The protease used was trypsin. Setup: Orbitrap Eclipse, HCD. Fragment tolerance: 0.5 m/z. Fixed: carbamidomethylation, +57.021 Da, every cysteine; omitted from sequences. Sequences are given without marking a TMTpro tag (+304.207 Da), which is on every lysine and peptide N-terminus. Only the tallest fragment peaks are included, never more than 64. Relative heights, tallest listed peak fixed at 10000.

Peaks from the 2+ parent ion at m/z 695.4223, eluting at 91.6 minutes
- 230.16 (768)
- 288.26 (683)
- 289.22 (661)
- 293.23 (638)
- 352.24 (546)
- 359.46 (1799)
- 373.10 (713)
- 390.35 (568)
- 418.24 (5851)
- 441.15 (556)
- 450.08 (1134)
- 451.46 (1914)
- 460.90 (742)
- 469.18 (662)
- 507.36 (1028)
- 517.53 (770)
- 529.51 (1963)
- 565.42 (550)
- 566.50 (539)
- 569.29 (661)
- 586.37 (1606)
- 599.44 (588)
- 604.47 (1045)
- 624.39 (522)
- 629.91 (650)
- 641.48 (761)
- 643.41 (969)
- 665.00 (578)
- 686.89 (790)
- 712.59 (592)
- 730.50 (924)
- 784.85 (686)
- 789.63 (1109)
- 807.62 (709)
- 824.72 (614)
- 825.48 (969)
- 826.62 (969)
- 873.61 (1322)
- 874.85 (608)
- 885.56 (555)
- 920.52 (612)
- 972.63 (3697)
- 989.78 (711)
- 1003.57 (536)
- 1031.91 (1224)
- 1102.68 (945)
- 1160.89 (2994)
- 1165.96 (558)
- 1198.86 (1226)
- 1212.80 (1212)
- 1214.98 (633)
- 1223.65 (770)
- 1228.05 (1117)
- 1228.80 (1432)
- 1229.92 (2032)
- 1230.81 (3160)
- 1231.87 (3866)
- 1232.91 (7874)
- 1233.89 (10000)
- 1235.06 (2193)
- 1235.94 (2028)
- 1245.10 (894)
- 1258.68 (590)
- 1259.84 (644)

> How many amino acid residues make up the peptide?
It contains 10 residues.

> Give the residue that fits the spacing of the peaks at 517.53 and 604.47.
Here the gap is 86.94, a match for serine (S) with its residue mass of 87.03.

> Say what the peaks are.
288.26: y2 +LR; 359.46: y3 +A; 873.61: y8; 972.63: y9 +V; 418.24: b1 +L; 517.53: b2 +V; 604.47: b3 +S; 789.63: b5 +QG; 1102.68: b8 +LEA; 641.48: y6-NH3; 586.37: b3-H2O; 885.56: b6-NH3; 1198.86: b9-NH3; 390.35: a1

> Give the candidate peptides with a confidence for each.
- LVSQGLEALR	good